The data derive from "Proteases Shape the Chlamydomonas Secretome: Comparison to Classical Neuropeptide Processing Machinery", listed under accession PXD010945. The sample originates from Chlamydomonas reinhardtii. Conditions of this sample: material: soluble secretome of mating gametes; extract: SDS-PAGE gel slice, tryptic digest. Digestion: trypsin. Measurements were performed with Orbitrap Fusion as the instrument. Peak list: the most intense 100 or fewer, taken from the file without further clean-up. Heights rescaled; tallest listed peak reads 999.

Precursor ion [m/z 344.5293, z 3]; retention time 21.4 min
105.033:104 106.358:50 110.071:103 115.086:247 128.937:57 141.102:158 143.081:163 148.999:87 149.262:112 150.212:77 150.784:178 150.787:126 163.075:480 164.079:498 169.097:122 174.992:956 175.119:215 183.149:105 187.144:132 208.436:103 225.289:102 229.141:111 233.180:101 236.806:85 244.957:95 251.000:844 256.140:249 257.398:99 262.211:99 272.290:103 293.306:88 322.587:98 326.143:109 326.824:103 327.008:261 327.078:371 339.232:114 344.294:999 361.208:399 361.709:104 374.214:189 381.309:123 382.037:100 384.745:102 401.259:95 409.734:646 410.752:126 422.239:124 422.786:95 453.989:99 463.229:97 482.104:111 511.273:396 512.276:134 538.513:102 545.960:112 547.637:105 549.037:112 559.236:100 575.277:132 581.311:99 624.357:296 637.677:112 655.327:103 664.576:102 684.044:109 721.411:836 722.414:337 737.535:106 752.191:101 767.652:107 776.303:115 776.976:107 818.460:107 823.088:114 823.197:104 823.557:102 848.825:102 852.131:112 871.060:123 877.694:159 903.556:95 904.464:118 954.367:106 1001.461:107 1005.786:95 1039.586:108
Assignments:
175.12 y1+ +R
374.21 y3+ +QA
511.27 y4+ +H
256.14 y4++
624.36 y5+ +L
721.41 y6+ +P
361.21 y6++
818.46 y7+ +P
409.73 y7++
143.08 b2+ +AA
115.09 a2+
110.07 Imm-H
361.71 y6++ iso1
512.28 y4+ iso1
722.41 y6+ iso1
Likeliest peptide: AAAPPLHQAR (0.99)
Chemical formula: C45H74N16O12; Theoretical neutral mass: 1030.5672 Da; Error: -1.1 ppm; Matched intensity: 28%; Backbone bonds with an ion: 7 of 9; From protein: Pyruvate kinase (CHLRE_06g280950v5, A0A2K3DPM5); Neutral mass: 1030.566 Da; Residues whose order the peaks leave open: Q8-A9